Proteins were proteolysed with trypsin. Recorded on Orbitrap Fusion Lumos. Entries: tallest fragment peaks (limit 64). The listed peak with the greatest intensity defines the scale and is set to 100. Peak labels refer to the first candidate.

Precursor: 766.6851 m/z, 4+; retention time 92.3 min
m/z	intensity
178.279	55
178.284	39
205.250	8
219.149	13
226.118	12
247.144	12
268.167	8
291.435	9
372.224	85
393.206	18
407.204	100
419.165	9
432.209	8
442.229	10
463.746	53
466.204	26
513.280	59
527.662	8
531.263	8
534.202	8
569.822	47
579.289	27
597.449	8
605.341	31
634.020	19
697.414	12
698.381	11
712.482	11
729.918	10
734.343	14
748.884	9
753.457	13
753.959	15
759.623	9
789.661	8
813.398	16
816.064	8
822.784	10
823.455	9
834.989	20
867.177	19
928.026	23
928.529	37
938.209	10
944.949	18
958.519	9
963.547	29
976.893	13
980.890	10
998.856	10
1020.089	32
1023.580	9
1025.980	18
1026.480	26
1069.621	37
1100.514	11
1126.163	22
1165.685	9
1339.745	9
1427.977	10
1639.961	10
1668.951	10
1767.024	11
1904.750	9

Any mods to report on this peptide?
No reportable modification.

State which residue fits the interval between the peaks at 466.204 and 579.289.
Between the peaks lies a gap of 113.085, matching leucine or isoleucine (L/I), for which the residue mass is 113.084.

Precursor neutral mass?
Taking the proton mass 1.00728 off the m/z and then multiplying by 4 gives 3062.711 Da.

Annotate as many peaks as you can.
372.224 [y4], 1165.685 [y11], 753.457 [y14^2], 834.989 [y15^2], 928.026 [y16^2], 963.547 [y17^2], 1020.089 [y18^2], 1069.621 [y19^2], 1126.163 [y20^2], 938.209 [y25^3], 466.204 [b4], 579.289 [b5], 813.398 [b7], 407.204 [b7^2], 463.746 [b8^2], 513.280 [b9^2], 569.822 [b10^2], 605.341 [b11^2], 698.381 [b12^2], 822.784 [b21^3], 226.118 [int(PGA)], 268.167 [int(IPG)], 442.229 [int(NVDI)], 753.959 [y14^2 M+1], 928.529 [y16^2 M+1]

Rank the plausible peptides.
  HNVDIPHIVLAWYLARPEIDILIPGAK | 99%

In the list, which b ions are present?
b4, b5, b7, b8, b9, b10, b11, b12 and b21.

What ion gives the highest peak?
m/z 407.204 is due to b7^2, that is, the first 7 residues (HNVDIPH), charge 2+.

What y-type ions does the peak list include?
y4, y11, y14, y15, y16, y17, y18, y19, y20 and y25.

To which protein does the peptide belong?
Aldo-keto reductase IolS (iolS, P46336), residues 255 to 281.